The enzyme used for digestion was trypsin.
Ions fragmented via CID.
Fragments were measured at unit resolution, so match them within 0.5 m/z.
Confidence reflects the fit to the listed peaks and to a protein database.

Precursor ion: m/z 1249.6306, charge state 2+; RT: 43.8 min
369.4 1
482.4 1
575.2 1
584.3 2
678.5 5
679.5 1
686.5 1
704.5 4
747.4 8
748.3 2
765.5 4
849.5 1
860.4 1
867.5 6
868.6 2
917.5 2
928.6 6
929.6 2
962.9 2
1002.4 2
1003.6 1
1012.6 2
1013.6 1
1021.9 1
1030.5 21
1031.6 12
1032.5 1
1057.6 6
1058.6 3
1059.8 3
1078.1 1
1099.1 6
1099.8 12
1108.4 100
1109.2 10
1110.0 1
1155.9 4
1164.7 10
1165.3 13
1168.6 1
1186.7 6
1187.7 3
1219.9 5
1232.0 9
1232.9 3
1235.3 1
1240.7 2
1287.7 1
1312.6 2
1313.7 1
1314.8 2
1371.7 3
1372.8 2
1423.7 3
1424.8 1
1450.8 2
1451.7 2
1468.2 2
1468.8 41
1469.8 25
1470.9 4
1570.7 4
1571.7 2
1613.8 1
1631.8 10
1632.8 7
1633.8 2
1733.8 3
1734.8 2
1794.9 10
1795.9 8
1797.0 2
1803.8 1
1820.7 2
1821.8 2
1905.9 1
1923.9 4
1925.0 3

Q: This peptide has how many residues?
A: Peptide length = 22 residues.

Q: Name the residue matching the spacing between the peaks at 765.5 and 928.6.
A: Gap: 163.1 | Match: tyrosine (Y) | Residue mass: 163.1

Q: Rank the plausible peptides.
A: AVLPGHEYYPGKEEYSPVIGHR
Certainty: 99%

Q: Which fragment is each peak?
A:
678.5	y6
679.5	y6 isotope
704.5	b7
747.4	y7-H2O
765.5	y7
867.5	b8
868.6	b8 isotope
928.6	y8
929.6	y8 isotope
1012.6	b9-H2O
1013.6	b9-H2O isotope
1030.5	b9
1031.6	b9 isotope
1057.6	y9
1058.6	y9 isotope
1059.8	y18++
1099.1	y19-H2O++
1108.4	y19++
1164.7	y20++
1186.7	y10
1187.7	y10 isotope
1240.7	precursor-H2O++
1312.6	b12
1313.7	b12 isotope
1371.7	y12
1372.8	y12 isotope
1423.7	b13-H2O
1450.8	y13-H2O
1468.8	y13
1469.8	y13 isotope
1570.7	b14
1571.7	b14 isotope
1613.8	y14-H2O
1631.8	y14
1632.8	y14 isotope
1733.8	b15
1734.8	b15 isotope
1794.9	y15
1795.9	y15 isotope
1923.9	y16
1925.0	y16 isotope

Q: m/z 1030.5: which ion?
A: The ion observed at m/z 1030.5 is b9. It represents the first 9 residues (AVLPGHEYY), charge 1+.

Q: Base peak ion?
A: mz=1108.4; ion=y19++; description=the last 19 residues (PGHEYYPGKEEYSPVIGHR), charge 2+

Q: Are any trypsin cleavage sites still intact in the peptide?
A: 1, on the C-terminal side of K12.

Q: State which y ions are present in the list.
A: y6, y7, y8, y9, y10, y12, y13, y14, y15, y16, y18, y19 and y20.